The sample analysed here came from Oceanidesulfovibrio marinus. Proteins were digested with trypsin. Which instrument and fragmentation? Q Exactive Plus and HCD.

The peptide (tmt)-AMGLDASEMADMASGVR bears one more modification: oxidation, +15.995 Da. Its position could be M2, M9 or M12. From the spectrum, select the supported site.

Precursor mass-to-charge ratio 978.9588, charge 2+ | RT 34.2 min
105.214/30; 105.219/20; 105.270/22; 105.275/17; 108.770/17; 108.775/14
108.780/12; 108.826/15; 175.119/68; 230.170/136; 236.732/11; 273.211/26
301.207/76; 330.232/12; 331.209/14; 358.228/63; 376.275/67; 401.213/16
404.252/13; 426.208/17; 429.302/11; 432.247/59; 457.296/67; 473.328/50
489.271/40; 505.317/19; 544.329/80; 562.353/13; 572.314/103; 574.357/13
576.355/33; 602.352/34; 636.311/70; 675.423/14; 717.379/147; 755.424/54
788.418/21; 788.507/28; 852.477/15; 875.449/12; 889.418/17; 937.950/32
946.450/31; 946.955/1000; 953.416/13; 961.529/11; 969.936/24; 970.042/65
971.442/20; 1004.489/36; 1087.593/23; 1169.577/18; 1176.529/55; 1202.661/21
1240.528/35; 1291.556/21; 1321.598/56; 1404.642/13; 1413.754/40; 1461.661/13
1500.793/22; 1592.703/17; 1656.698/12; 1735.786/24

When tested against y6+ at 636.311 and b11+ at 1321.598, the placement at M12 holds and the placement at M9 does not. With the modification on M12 there is a fit to b2+ at 432.247, y6+ at 636.311 and b5+ at 717.379; with it on M2 there is not. The site is M12, and the peptide is written (tmt)-AMGLDASEMADM(ox)ASGVR.

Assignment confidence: 0.99
What each peak is:
y1+: 175.119
tag ion: 230.170
a1+: 273.211
b1+: 301.207
y3+: 331.209
y4-NH3+: 401.213
a2+: 404.252
b2+: 432.247
b3+: 489.271
y6-CH4SO+: 572.314
a4+: 574.357
b4+: 602.352
y6+: 636.311
b5+: 717.379
b6+: 788.418
b7+: 875.449
y9-CH4SO+: 889.418
p-CH4SO++: 946.955
y9+: 953.416
b8+: 1004.489
y12-CH4SO+: 1176.529
y12+: 1240.528
y13-CH4SO+: 1291.556
b11+: 1321.598
y14-CH4SO+: 1404.642
y15-CH4SO+: 1461.661
y16-CH4SO+: 1592.703
y16+: 1656.698